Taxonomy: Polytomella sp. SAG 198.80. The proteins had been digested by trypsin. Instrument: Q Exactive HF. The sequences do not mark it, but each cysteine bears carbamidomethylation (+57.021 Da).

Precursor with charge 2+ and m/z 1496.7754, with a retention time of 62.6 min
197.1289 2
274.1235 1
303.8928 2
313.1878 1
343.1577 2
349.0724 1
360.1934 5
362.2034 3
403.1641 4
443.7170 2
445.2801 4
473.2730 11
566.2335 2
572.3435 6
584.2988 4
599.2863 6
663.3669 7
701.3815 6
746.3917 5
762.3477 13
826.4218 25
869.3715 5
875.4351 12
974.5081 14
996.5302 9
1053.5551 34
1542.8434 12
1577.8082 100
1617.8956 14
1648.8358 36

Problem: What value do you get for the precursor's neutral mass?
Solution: Applying (m/z − 1.00728) × 2 yields 2991.536 Da.

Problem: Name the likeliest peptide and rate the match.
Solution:
  LCEPVYLVEIQAPENALGGIYSTLNTK, near certain

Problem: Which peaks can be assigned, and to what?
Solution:
362.2034 y3
663.3669 y6
826.4218 y7
996.5302 y9
1053.5551 y10
1577.8082 y15
1648.8358 y16
274.1235 b2
403.1641 b3
599.2863 b5
762.3477 b6
875.4351 b7
974.5081 b8
197.1289 internal-PV
313.1878 internal-IQA
360.1934 internal-PVY
473.2730 internal-PVYL
572.3435 internal-PVYLV
701.3815 internal-PVYLVE

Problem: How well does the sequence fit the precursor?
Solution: Compared with the calculated m/z (1496.7704), the error amounts to +3.3 ppm.

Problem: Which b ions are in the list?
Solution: b2, b3, b5, b6, b7 and b8.

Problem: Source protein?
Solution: Elongation factor Tu, chloroplastic (PPAR00522_LOCUS3207, A0A6U0UDS7, Polytomella parva), residues 727 to 753.